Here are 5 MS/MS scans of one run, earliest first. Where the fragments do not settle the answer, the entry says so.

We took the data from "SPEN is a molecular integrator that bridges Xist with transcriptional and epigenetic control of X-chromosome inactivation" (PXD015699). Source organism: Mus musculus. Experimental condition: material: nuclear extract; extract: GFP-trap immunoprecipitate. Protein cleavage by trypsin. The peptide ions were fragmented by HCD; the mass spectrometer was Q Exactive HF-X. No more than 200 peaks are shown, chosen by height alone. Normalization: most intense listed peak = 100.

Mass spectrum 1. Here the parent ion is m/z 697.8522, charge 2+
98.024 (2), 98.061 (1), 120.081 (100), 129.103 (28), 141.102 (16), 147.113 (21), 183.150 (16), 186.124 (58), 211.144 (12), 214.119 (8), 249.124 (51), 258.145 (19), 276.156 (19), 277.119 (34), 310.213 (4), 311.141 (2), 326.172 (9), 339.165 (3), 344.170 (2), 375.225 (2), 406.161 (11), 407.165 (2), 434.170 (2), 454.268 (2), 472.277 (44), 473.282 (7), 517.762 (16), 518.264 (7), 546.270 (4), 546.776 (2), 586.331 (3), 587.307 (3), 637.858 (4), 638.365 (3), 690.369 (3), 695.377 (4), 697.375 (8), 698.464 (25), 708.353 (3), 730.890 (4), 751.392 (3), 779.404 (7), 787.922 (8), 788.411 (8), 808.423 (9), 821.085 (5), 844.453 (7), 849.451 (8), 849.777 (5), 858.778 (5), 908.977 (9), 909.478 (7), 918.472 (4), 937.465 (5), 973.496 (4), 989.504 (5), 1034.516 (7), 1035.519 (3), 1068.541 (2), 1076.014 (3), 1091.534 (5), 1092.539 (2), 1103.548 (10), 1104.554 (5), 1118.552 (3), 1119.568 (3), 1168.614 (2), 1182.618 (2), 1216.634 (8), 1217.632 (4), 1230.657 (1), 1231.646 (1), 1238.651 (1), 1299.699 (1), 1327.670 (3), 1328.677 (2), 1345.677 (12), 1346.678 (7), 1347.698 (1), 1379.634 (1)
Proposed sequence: KM[Oxidation]EAAELSLEEK isolated at M+1 [about even]
Explained peaks:
* 129.103 = y1-H2O
* 147.113 = y1
* 258.145 = y2-H2O
* 276.156 = y2
* 587.307 = y5-H2O
* 918.472 = y8
* 989.504 = b9
* 1118.552 = b10

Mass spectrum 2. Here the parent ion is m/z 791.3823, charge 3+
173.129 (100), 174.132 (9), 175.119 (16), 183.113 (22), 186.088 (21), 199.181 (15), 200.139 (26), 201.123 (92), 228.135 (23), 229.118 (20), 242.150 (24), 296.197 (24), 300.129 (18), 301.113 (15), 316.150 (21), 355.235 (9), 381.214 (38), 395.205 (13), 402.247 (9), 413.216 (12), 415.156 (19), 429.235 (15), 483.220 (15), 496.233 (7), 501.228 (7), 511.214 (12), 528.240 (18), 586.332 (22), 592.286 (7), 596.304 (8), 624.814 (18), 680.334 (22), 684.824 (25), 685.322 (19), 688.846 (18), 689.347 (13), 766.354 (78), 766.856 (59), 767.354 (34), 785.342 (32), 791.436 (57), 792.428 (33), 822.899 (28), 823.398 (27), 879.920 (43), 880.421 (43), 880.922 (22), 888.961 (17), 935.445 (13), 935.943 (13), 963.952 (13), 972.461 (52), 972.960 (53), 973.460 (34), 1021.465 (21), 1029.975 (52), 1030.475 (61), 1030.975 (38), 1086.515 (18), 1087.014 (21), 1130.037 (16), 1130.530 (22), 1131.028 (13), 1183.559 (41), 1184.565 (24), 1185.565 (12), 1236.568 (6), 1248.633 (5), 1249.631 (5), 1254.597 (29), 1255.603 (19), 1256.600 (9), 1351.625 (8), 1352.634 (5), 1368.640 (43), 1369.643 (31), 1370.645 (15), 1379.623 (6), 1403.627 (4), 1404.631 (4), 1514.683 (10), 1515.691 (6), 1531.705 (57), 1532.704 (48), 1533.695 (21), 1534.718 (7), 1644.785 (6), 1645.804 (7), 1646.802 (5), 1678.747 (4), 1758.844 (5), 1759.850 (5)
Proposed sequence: no reliable match

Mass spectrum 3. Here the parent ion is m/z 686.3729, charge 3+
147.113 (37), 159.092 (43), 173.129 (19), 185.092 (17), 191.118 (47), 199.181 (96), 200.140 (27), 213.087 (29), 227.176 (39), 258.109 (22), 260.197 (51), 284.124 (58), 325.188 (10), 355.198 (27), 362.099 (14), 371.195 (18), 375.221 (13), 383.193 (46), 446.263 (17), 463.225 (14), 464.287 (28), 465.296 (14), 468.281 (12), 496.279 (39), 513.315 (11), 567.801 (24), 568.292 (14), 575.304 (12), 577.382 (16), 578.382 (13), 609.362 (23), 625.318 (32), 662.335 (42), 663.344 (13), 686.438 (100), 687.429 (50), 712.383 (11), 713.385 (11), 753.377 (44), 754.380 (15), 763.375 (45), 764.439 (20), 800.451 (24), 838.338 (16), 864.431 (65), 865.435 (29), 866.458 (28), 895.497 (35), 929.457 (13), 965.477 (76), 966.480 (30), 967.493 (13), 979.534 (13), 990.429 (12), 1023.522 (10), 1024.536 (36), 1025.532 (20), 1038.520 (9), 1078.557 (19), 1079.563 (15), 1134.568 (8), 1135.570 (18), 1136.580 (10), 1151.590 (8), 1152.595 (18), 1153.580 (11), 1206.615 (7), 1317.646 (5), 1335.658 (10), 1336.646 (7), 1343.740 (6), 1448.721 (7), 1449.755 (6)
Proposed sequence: LLPDAVLEQLTTTSEADIK [more likely than not]
Explained peaks:
* 147.113 = y1
* 199.181 = a2
* 227.176 = b2
* 260.197 = y2
* 284.124 = internal PDA
* 371.195 = internal LEQ
* 375.221 = y3
* 383.193 = internal PDAV
* 446.263 = y4
* 496.279 = internal PDAVL
* 575.304 = y5
* 609.362 = b6
* 625.318 = internal PDAVLE
* 662.335 = y6
* 663.344 = y6 M+1
* 763.375 = y7
* 864.431 = y8
* 865.435 = y8 M+1
* 965.477 = y9
* 966.480 = y9 M+1
* 979.534 = b9
* 1078.557 = y10
* 1079.563 = y10 M+1
* 1206.615 = y11
* 1317.646 = y12-H2O
* 1335.658 = y12
* 1448.721 = y13

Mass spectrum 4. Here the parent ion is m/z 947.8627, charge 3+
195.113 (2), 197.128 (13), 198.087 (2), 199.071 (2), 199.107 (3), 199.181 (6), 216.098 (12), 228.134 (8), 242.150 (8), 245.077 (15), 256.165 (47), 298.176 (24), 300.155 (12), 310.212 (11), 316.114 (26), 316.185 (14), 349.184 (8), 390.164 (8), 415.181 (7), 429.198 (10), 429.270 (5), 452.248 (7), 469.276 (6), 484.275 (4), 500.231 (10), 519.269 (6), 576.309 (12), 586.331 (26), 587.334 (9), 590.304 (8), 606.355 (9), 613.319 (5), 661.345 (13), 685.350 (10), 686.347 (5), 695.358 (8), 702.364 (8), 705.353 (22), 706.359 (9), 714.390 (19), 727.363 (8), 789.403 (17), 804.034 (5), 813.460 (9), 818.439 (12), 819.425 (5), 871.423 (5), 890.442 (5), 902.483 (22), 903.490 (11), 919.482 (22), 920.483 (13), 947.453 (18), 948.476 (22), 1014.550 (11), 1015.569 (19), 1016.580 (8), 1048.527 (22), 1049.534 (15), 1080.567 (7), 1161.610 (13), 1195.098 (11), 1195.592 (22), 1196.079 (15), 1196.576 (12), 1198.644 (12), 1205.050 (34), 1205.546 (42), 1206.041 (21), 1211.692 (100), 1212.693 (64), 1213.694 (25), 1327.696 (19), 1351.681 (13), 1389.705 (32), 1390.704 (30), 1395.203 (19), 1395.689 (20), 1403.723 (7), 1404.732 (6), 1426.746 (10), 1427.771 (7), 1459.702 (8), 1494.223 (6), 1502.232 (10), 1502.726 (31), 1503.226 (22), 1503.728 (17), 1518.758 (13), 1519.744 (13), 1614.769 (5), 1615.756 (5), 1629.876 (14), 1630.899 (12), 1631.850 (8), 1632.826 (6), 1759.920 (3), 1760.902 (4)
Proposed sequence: KIAASLQSQSPEYLLPVLIQAAQLCR isolated at M+1 [highly likely]
Monoisotopic mass: 2839.5630 Da | Matched intensity: 29% | Bonds covered: 9 of 25
Explained peaks:
* 256.165 = internal IAA
* 310.212 = internal LPV
* 390.164 = internal PEY
* 519.269 = y4
* 590.304 = y5
* 606.355 = y11^2+
* 661.345 = y6
* 702.364 = b13^2+
* 789.403 = y7
* 902.483 = y8
* 903.490 = y8 M+1
* 1014.550 = b10
* 1015.569 = y9
* 1016.580 = y9 M+1
* 1211.692 = y11
* 1212.693 = y11 M+1
* 1213.694 = y11 M+2
* 1403.723 = b13
* 1404.732 = b13 M+1
* 1629.876 = b15

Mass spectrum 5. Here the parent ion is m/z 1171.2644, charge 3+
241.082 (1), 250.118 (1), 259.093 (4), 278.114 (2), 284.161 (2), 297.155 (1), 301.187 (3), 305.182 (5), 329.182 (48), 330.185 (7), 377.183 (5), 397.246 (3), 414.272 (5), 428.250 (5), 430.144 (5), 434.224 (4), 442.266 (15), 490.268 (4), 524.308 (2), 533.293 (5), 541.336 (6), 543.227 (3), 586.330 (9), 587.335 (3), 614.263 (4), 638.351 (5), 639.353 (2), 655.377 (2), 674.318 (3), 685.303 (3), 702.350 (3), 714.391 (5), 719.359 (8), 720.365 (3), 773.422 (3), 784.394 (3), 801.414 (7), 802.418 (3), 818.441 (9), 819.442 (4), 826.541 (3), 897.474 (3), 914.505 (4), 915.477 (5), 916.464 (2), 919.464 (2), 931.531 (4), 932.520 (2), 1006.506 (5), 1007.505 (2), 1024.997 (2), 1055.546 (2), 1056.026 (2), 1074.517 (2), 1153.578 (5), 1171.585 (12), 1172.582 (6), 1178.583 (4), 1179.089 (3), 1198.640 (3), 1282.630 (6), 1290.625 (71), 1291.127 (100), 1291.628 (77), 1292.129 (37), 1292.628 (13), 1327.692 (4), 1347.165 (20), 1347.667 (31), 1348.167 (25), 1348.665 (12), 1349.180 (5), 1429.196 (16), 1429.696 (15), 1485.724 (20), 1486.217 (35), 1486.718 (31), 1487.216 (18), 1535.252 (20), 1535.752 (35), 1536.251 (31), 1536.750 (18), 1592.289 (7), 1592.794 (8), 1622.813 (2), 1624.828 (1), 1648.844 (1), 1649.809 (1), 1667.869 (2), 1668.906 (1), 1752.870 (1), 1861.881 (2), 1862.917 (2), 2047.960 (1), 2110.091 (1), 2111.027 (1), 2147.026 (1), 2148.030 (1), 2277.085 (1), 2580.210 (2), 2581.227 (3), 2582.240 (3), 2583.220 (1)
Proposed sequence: TNLIVNYLPQNMTQEELRSLFSSIGEVESAK isolated at M+1 [highly likely]
Monoisotopic mass: 3509.7712 Da | Matched intensity: 80% | Bonds covered: 14 of 30
Explained peaks:
* 241.082 = internal EE-H2O
* 250.118 = internal NY-CO
* 259.093 = internal EE
* 278.114 = internal NY
* 301.187 = a3
* 305.182 = y3
* 329.182 = b3
* 330.185 = b3 M+1
* 377.183 = internal VNY
* 414.272 = a4
* 434.224 = y4
* 442.266 = b4
* 490.268 = internal IVNY
* 524.308 = b5-NH3
* 533.293 = y5
* 541.336 = b5
* 638.351 = b6-NH3
* 639.353 = b6-NH3 M+1
* 655.377 = b6
* 719.359 = y7
* 720.365 = y7 M+1
* 801.414 = b7-NH3
* 802.418 = b7-NH3 M+1
* 818.441 = b7
* 819.442 = b7 M+1
* 914.505 = b8-NH3
* 919.464 = y9
* 931.531 = b8
* 1006.506 = y10
* 1007.505 = y10 M+1
* 1055.546 = y19^2+
* 1153.578 = y11
* 1290.625 = y23^2+
* 1291.127 = y23^2+ M+1
* 1291.628 = y23^2+ M+2
* 1292.129 = y23^2+ M+3
* 1347.165 = y24^2+
* 1347.667 = y24^2+ M+1
* 1348.167 = y24^2+ M+2
* 1348.665 = y24^2+ M+3
* 1485.724 = y26^2+
* 1486.217 = y26^2+ M+1
* 1486.718 = y26^2+ M+2
* 1487.216 = y26^2+ M+3
* 1535.252 = y27^2+
* 1535.752 = y27^2+ M+1
* 1536.251 = y27^2+ M+2
* 1536.750 = y27^2+ M+3
* 1862.917 = y17-H2O
* 2110.091 = y19
* 2580.210 = y23
* 2581.227 = y23 M+1
* 2582.240 = y23 M+2